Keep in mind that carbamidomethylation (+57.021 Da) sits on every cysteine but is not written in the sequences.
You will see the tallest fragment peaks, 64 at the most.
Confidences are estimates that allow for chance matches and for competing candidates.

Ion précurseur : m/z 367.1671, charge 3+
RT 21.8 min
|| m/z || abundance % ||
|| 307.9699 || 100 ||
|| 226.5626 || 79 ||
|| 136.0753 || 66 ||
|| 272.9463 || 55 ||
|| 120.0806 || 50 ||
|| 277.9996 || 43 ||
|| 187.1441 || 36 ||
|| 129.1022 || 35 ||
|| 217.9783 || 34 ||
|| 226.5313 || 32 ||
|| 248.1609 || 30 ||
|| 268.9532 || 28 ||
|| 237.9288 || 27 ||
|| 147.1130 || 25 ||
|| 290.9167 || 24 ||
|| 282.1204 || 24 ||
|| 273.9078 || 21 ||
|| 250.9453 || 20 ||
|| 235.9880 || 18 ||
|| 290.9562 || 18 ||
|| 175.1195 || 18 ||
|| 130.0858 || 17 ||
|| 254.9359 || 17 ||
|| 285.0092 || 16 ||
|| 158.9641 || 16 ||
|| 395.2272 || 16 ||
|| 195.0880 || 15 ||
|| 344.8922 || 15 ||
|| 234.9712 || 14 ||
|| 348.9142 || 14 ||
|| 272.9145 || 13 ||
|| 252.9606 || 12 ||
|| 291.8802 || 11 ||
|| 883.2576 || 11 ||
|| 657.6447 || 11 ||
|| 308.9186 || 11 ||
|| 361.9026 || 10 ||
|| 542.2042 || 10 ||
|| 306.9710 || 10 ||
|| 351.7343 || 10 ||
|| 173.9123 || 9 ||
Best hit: GHSMEYFTK
Probability correct: 99%
PTMs: none
Chemical formula: C49H70N12O15S
Calculated mass: 1098.4804 Da
Backbone bonds with an ion: 6 of 8
Peak annotations: imm(F) = 120.0806 | y1-H2O = 129.1022 | y1-NH3 = 130.0858 | imm(Y) = 136.0753 | y1 = 147.1130 | b2 = 195.0880 | y2 = 248.1609 | b3 = 282.1204 | y3 = 395.2272 | b5 = 542.2042

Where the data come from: Sampled organism(s): Fomitopsis pinicola. The digestion used trypsin. Instrument | Orbitrap Exploris 480.